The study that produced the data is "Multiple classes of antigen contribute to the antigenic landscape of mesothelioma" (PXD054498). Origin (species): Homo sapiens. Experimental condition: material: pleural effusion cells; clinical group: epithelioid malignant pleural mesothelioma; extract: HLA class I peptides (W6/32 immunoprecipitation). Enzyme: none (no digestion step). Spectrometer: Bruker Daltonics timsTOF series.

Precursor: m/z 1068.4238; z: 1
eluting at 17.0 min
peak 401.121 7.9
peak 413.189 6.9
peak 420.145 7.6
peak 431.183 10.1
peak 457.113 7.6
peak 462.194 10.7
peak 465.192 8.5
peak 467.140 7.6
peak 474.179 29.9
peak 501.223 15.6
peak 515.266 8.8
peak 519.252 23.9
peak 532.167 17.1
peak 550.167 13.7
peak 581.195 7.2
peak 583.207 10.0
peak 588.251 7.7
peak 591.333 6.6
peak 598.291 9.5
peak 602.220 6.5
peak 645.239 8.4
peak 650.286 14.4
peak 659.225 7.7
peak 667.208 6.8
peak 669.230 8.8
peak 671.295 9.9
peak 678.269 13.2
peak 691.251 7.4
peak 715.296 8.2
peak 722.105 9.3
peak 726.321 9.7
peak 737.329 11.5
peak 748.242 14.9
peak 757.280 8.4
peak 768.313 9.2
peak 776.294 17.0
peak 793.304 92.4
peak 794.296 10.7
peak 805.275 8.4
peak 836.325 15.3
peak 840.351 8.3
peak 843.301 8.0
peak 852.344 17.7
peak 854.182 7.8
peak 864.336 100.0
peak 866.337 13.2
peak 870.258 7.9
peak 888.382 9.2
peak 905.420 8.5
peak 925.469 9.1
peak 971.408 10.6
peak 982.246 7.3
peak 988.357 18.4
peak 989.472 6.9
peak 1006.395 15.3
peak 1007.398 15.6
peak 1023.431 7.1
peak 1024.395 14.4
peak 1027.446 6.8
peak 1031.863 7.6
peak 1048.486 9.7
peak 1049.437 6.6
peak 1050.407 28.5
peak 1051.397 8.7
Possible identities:
  SEDSMKDAW (near certain, 99%)
Calculated monoisotopic mass: 1067.4230 Da; Mass error: -6.0 ppm; Share of listed intensity explained: 46%; Cleavages seen: 7 of 8; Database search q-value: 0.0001; Species: Homo sapiens; Precursor neutral mass: 1067.417 Da
Ions assigned:
519.252 → y4
650.286 → y5 +M
737.329 → y6 +S
852.344 → y7 +D
550.167 → b5
678.269 → b6 +K
793.304 → b7 +D
864.336 → b8 +A
501.223 → y4-H2O
401.121 → b4-H2O
532.167 → b5-H2O
776.294 → b7-NH3
1050.407 → precursor-H2O
1051.397 → precursor-NH3
462.194 → internal DSMK
794.296 → b7 13C